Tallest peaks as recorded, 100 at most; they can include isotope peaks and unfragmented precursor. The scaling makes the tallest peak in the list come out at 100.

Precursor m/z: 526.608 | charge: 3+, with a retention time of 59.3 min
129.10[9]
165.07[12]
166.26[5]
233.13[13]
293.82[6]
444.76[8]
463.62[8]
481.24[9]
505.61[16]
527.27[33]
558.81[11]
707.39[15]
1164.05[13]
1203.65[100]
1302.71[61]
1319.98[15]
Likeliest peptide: M[Oxidation]QVSVETTQGLGRR
Match probability: 0.90
Alternatives: nothing close
PTMs: oxidation on M1
Chemical formula: C63H112N22O23S
Monoisotopic mass: 1576.7991 Da
Explained intensity: 58%
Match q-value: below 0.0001
Measured neutral mass: 1576.802 Da
Residues whose order the peaks leave open: M1-Q2, V5-E6, T7-R14
Interpreted peaks:
ion	m/z
y8++	444.76
y10++	558.81
y13-NH3++	707.39
y11	1203.65
y12	1302.71

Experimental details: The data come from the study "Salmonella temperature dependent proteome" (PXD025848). Origin (species): Salmonella enterica subsp. enterica serovar Typhimurium str. 14028S. Late-log cells lysed in 9.3 M urea; DTT reduction, iodoacetamide alkylation, LysC/trypsin digestion; nano-LC on PepMap C18 (50 cm, 180 min gradient) with Q Exactive Plus, data-dependent MS/MS, label-free quantification. Sample conditions: strain: 14028s (NCTC 12023); genotype: wild type; material: whole cell lysate; treatment: growth temperature 20 °C; medium: LB medium. The enzyme used for digestion was trypsin.